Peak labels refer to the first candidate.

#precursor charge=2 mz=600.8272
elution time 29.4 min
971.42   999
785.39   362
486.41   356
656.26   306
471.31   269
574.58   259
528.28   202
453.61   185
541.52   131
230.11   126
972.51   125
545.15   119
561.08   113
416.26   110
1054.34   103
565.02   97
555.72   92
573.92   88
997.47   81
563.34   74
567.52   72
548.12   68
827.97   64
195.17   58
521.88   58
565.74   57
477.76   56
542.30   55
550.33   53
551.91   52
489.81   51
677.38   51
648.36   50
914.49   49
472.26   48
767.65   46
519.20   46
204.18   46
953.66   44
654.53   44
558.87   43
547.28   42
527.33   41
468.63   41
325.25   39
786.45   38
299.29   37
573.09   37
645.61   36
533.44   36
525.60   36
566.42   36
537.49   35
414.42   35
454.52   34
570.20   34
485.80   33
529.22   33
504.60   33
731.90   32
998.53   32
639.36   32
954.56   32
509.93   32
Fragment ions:
ion	m/z
y4	471.31
y5	656.26
y6	785.39
y7	971.42
y7(2+)	486.41
b2	230.11
b3	416.26
b4	545.15
b8	1054.34
y5-NH3	639.36
y8-H2O(2+)	541.52
y4 M+1	472.26
y6 M+1	786.45
y7 M+1	972.51
Leading candidate: TQWEK[Carbamidomethyl]PQVK
Probability correct: 55%
Runners-up: TQWEKPQVK[Carbamidomethyl] - 20%; other - 25%
The doubt is over which residue is modified.
Observed mass: 1199.640 Da

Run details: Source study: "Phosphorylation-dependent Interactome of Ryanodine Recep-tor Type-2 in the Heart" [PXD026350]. Sample origin: Mus musculus. The digesting enzyme was trypsin. Peptides were fragmented with CID and the spectra were recorded on LTQ Orbitrap Discovery. Fragment m/z values are accurate only to about 0.5.